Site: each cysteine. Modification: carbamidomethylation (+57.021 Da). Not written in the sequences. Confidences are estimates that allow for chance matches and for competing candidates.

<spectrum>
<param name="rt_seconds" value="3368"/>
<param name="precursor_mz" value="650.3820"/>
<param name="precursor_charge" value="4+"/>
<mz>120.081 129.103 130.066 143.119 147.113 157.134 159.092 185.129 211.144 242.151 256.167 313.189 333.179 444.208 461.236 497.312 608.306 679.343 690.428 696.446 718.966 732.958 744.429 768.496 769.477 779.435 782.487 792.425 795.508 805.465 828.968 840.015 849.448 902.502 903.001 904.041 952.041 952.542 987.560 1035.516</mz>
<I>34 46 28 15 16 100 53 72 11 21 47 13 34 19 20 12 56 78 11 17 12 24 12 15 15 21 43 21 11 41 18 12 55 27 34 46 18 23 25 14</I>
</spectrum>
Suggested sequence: ALALGAKAVFVGRPIVWGLAFQGEK 0.99
PTMs: none | Formula: C124H196N32O29 | Monoisotopic mass: 2597.4846 Da | Error: +5.5 ppm | Explained intensity: 92% | Backbone bonds with an ion: 17 of 24 | Source protein: 2-Hydroxyacid oxidase 1 (HAO1, Q9UJM8) | Residues: 303-327
Fragment annotation: imm(F) at 120.081; y1-18 at 129.103; y2-17^2+ at 130.066; y1 at 147.113; a2 at 157.134; imm(W) at 159.092; b2 at 185.129; int. PI at 211.144; int. ALG at 242.151; b3 at 256.167; int. ALGA at 313.189; y3 at 333.179; y4-17 at 444.208; y4 at 461.236; b6 at 497.312; y5 at 608.306; y6 at 679.343; b8 at 696.446; b15^2+ at 732.958; y14^2+ at 779.435; b16^2+ at 782.487; y7 at 792.425; b9 at 795.508; y23^3+ at 805.465; y15^2+ at 828.968; y8 at 849.448; y16^2+ at 902.502; y16^2+ iso1 at 903.001; b18^2+ at 904.041; y17^2+ at 952.041; y17^2+ iso1 at 952.542; y18^2+ at 987.560; y9 at 1035.516

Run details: Taxon: Homo sapiens. The protease here was trypsin. Fragmentation was carried out by HCD.